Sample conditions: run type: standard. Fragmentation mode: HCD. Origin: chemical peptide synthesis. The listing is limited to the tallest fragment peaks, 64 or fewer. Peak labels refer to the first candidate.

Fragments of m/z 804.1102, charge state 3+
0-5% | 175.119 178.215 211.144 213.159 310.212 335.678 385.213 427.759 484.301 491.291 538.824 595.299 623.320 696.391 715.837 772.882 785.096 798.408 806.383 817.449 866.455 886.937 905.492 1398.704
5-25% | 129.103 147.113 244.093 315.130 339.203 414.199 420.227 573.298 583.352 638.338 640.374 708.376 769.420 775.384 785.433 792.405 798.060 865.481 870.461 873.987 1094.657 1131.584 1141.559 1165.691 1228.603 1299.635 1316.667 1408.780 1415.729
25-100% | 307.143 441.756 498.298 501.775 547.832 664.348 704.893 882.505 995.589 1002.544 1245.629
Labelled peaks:
147.113 → y1 +K
307.143 → y2 +C(+57.02)
420.227 → y3 +L
664.348 → y5 +PF
792.405 → y6 +Q
905.492 → y7 +L
1002.544 → y8 +P
501.775 → y8^2
1131.584 → y9 +E
1245.629 → y10 +N
623.320 → y10^2
1316.667 → y11 +A
1415.729 → y12 +V
708.376 → y12^2
573.298 → b5
335.678 → b6^2 +P
769.420 → b7 +V
385.213 → b7^2
882.505 → b8 +I
441.756 → b8^2
995.589 → b9 +I
498.298 → b9^2
1094.657 → b10 +V
547.832 → b10^2
1165.691 → b11 +A
583.352 → b11^2
640.374 → b12^2 +N
1408.780 → b13 +E
704.893 → b13^2
873.987 → b16^2 +PLQ
129.103 → y1-H2O
775.384 → y6-NH3
1228.603 → y10-NH3
1299.635 → y11-NH3
1398.704 → y12-NH3
865.481 → b8-NH3
538.824 → b10-H2O^2
211.144 → int LP
213.159 → int VI
244.093 → int NE
310.212 → int LPV
315.130 → int ANE
339.203 → int PLQ
414.199 → int VANE
Likeliest peptide: SRESLPVIIVANEPLQPFLC(+57.02)K
How sure: confident
Next best: n/a
Modifications: carbamidomethylation on C20
Molecular formula: C109H180N28O31S
Theoretical neutral mass: 2409.3090 Da
Error: -0.1 ppm
Share of listed intensity explained: 91%
Measured neutral mass: 2409.309 Da